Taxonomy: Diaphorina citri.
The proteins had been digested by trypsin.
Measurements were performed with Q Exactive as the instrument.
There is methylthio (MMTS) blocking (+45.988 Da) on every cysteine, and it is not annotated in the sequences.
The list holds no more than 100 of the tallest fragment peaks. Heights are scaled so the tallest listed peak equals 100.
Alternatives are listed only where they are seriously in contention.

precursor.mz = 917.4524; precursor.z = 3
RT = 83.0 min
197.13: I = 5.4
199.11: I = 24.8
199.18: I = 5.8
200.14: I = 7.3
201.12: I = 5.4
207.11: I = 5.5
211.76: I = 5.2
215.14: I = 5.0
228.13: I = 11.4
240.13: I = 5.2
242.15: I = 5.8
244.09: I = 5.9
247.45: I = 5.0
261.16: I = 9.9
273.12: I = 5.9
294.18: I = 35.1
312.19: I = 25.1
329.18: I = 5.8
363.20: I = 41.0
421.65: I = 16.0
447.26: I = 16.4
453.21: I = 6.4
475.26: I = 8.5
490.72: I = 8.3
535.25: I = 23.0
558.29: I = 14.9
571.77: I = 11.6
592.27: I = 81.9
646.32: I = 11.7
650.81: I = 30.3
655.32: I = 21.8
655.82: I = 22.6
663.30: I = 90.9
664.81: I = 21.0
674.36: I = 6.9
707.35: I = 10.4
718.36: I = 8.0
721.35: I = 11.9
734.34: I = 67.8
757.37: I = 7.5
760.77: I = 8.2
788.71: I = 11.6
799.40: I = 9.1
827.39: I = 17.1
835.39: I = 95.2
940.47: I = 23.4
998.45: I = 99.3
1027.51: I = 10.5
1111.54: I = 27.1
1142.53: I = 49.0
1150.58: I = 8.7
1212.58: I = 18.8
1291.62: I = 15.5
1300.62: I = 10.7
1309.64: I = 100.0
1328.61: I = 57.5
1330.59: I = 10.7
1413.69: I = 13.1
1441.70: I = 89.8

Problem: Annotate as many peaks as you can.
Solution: [(363.20, "y3 +TSR"), (535.25, "y5 +GD"), (592.27, "y6 +G"), (663.30, "y7 +A"), (734.34, "y8 +A"), (835.39, "y9 +T"), (998.45, "y10 +Y"), (1111.54, "y11 +L"), (1212.58, "y12 +T"), (1309.64, "y13 +P"), (655.32, "y13²⁺"), (827.39, "b7"), (940.47, "b8 +I"), (1027.51, "b9 +S"), (1142.53, "b10 +D"), (571.77, "b10²⁺"), (1328.61, "b11 +W"), (664.81, "b11²⁺"), (1441.70, "b12 +L"), (721.35, "b12²⁺"), (490.72, "y10-H2O²⁺"), (1291.62, "y13-H2O"), (646.32, "y13-H2O²⁺"), (799.40, "a7"), (1300.62, "a11"), (1413.69, "a12"), (197.13, "internal TL-H2O"), (199.11, "internal PT"), (201.12, "internal SL"), (215.14, "internal TL"), (242.15, "internal LQ"), (294.18, "internal LPT-H2O"), (312.19, "internal LPT"), (329.18, "internal SLQ"), (453.21, "internal HISD"), (655.82, "y13²⁺+i")]

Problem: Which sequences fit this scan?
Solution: VSLQMMHISDWLPTLYTAAGGDTSR
How sure: 0.99
Runners-up: none close